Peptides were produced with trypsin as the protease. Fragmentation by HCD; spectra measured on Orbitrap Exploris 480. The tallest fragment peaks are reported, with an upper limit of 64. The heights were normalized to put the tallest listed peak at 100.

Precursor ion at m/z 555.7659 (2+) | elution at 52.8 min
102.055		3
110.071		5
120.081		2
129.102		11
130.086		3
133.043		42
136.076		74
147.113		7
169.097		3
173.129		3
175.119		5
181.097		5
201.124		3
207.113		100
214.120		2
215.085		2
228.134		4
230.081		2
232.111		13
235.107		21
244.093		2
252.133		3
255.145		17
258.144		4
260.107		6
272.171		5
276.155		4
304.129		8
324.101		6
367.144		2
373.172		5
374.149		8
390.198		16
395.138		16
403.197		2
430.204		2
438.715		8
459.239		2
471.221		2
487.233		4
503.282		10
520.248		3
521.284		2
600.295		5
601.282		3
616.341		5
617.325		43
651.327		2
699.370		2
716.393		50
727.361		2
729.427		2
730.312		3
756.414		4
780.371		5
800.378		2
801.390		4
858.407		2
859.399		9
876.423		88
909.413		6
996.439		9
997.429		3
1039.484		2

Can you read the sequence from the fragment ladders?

Precursor m/z = 555.7659, charge = 2+, neutral mass = 1109.517 Da.

y ladder, starting at 19.018 for water plus a proton, read from the C-terminus:
y1 147.113: +128.095 = K
y2 276.155: +129.042 = E
y3 390.198: +114.043 = N
y4 503.282: +113.084 = L/I
y5 617.325: +114.043 = N
y6 716.393: +99.068 = V
y7 876.423: +160.030 = C(+57.02)
y8 1039.484: +163.061 = Y
From: last y ion; to: whole peptide (MH+); difference: 71.04 = A

From a start of one proton (1.007), the b ions read from the N-terminal end:
b2 235.107: +234.100 = a gap that may be A + Y, or F + S, or H + P (this step gives no order)
b3 395.138: +160.031 = C(+57.02)

With a calculated mass of 1109.518 Da, AYC[Carbamidomethyl]VNLNEK is the matched peptide. Note that the steps do not separate L from I.

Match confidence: very strong, 99%
Assigned peaks:
imm. E 102.055
y1-H2O 129.102
y1-NH3 130.086
imm. C(cam) 133.043
imm. Y 136.076
y1 147.113
a2 207.113
VN internal 214.120
NL internal 228.134
C[Carbamidomethyl]V-CO internal 232.111
b2 235.107
NE internal 244.093
y2-H2O 258.144
C[Carbamidomethyl]V internal 260.107
y2 276.155
YC[Carbamidomethyl] internal 324.101
a3 367.144
y3-NH3 373.172
C[Carbamidomethyl]VN internal 374.149
y3 390.198
b3 395.138
y7-NH3^2+ 430.204
y7^2+ 438.715
NLNE internal 471.221
C[Carbamidomethyl]VNL internal 487.233
y4 503.282
y8^2+ 520.248
y5-NH3 600.295
y5 617.325
y6-NH3 699.370
y6 716.393
y7-H2O 858.407
y7-NH3 859.399
y7 876.423
y8 1039.484